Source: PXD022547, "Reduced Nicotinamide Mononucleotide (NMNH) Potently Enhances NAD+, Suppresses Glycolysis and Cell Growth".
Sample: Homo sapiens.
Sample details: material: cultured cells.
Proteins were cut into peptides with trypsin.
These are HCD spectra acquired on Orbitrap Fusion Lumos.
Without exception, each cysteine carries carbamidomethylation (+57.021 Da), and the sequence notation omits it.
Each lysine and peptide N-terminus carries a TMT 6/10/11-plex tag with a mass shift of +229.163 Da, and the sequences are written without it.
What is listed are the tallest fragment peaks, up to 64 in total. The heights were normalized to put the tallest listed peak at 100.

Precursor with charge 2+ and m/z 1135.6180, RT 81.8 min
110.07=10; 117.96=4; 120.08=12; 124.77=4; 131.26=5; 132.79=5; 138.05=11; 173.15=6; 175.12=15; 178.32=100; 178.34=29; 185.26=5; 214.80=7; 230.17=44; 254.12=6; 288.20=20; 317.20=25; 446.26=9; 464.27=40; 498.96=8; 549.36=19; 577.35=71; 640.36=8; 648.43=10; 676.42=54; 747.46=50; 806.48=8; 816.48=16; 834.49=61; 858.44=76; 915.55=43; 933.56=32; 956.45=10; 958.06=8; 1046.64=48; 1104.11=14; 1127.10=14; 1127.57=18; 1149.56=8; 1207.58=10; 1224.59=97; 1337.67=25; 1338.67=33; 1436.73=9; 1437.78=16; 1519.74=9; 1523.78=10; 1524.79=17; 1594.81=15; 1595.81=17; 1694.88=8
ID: SFLVASVLPGPDGNINSPTR (99%)
Modifications: only the fixed ones; Calculated mass: 2269.2269 Da; Cleavages seen: 10 of 19; Residues whose order the peaks leave open: P9-D12, G13-T19
Fragment matches: 120.08 -> imm. F, 175.12 -> y1, 230.17 -> whole tag, 317.20 -> b1, 446.26 -> b2-18, 464.27 -> b2, 549.36 -> a3, 577.35 -> b3, 648.43 -> a4, 676.42 -> b4, 747.46 -> b5, 816.48 -> b6-18, 834.49 -> b6, 858.44 -> y8, 915.55 -> b7-18, 933.56 -> b7, 956.45 -> y9-17, 1046.64 -> b8, 1127.10 -> precursor-17^2+, 1207.58 -> y12-17, 1224.59 -> y12, 1337.67 -> y13, 1338.67 -> y13 isotope, 1436.73 -> y14, 1523.78 -> y15, 1524.79 -> y15 isotope, 1594.81 -> y16, 1595.81 -> y16 isotope